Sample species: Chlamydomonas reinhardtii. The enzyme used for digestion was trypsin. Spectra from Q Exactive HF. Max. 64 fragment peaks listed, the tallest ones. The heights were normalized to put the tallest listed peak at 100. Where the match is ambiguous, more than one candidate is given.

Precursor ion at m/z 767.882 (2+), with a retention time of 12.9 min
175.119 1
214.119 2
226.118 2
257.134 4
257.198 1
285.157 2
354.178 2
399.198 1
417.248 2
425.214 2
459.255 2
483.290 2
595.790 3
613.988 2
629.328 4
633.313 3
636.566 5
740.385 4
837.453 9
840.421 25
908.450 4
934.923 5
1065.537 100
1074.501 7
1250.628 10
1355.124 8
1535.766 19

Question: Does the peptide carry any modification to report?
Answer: No modifications to list.

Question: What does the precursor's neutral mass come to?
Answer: 1533.749 Da, i.e. (m/z − 1.00728) × 2.

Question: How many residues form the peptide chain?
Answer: Its length is 15 residues.

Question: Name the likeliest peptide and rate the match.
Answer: AAAAGQPQPNPDLER
How sure: 0.99

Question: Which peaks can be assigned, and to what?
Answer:
  175.12 y1
  417.25 y3
  629.33 y5
  840.42 y7
  1065.54 y9
  1250.63 y11
  214.12 b3
  285.16 b4
  226.12 int QP
  354.18 int QPQ